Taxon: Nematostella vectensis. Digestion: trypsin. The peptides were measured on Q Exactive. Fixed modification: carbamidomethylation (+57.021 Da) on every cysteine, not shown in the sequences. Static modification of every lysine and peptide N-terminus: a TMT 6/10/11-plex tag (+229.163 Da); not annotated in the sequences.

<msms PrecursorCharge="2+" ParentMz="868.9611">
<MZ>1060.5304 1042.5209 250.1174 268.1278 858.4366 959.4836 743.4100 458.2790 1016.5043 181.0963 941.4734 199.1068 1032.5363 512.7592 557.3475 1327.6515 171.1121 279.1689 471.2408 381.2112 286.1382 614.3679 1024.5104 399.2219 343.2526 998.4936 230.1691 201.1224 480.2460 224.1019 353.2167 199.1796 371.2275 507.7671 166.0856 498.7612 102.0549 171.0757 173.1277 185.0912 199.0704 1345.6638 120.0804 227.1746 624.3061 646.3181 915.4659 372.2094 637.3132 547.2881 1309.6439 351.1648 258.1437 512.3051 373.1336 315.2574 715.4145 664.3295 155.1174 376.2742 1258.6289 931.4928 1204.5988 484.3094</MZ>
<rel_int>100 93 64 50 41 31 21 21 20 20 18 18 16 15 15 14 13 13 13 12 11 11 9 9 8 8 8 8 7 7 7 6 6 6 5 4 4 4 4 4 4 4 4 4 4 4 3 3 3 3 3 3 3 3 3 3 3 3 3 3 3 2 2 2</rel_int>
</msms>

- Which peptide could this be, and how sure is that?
  1. IDVGEDTTPTSLLF: high

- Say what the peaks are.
  imm(E): 102.05
imm(F): 120.08
y1+: 166.09
internal TP-CO: 171.11
internal SL-CO: 173.13
internal TP-H2O: 181.10
internal TP: 199.11
internal LL-CO: 199.18
internal SL: 201.12
internal LL: 227.17
tag ion: 230.17
internal VGE-H2O: 268.13
y2+: 279.17
internal VGE: 286.14
a1+: 315.26
b1+: 343.25
internal PTSL: 399.22
b2+: 458.28
internal PTSLL: 512.31
b3+: 557.35
b4+: 614.37
a5+: 715.41
b5+: 743.41
b6+: 858.44
a7+: 931.49
b7-H2O+: 941.47
b7+: 959.48
a8+: 1032.54
b8-H2O+: 1042.52
b8+: 1060.53
b10+: 1258.63
b11-H2O+: 1327.65
b11+: 1345.66

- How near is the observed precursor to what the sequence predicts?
  That is an error of -0.4 ppm, since the calculated m/z is 868.9614.